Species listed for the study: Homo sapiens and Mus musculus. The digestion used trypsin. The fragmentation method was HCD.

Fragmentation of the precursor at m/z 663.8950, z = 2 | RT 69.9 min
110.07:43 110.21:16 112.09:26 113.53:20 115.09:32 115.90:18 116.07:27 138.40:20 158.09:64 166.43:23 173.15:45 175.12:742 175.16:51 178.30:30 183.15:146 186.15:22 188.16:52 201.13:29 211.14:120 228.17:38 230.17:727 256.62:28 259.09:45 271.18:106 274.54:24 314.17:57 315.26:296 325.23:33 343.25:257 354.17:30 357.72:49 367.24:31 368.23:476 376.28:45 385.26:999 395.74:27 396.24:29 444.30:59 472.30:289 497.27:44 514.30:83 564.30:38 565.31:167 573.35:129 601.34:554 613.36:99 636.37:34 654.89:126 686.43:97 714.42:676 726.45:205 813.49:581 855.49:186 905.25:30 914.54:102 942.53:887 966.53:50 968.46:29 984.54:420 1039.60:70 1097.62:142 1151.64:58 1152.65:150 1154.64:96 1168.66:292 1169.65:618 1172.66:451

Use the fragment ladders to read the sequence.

For precursor m/z 663.8950 and charge 2+: neutral mass 1325.775 Da.

y ladder (C-terminus first), start = water + proton (19.018):
y1 175.12: +156.10 = R
y3 385.26: +210.14 = a gap that could be L/I + P
y4 514.30: +129.04 = E
y5 613.36: +99.06 = V
y6 726.45: +113.09 = L/I
y7 855.49: +129.04 = E
y8 984.54: +129.05 = E
Last y ion to MH+: 342.24 = L/I with the terminal +229.16

b ions, from the N-terminus, starting at a proton (1.007):
b1 343.25: +342.24 = L/I with the terminal +229.16
b2 472.30: +129.05 = E
b3 601.34: +129.04 = E
b4 714.42: +113.08 = L/I
b5 813.49: +99.07 = V
b6 942.53: +129.04 = E
Whole peptide (MH+, less water) minus the last b ion: 366.24 = a stretch of undetermined residues

Result: (+229.16)-LEELVE[gap 210.14]R, incomplete where a mass is shown. Each L may be isoleucine.

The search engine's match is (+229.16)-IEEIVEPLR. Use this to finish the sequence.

210.14 Da is PL, whose residues add up to 210.137.
Calculated mass 1325.776 Da; observed 1325.775 Da.

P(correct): 99%
Marked peaks:
m/z 112.09: imm. R-NH3
m/z 158.09: y(1)-NH3
m/z 175.12: y(1)
m/z 183.15: int PL-CO
m/z 211.14: int PL
m/z 230.17: cleaved tag
m/z 259.09: int EE
m/z 271.18: y(2)-NH3
m/z 315.26: a(1)
m/z 343.25: b(1)
m/z 367.24: y(3)-H2O
m/z 368.23: y(3)-NH3
m/z 385.26: y(3)
m/z 444.30: a(2)
m/z 472.30: b(2)
m/z 497.27: y(4)-NH3
m/z 514.30: y(4)
m/z 573.35: a(3)
m/z 601.34: b(3)
m/z 613.36: y(5)
m/z 654.89: precursor-H2O²⁺
m/z 686.43: a(4)
m/z 714.42: b(4)
m/z 726.45: y(6)
m/z 813.49: b(5)
m/z 855.49: y(7)
m/z 914.54: a(6)
m/z 942.53: b(6)
m/z 966.53: y(8)-H2O
m/z 984.54: y(8)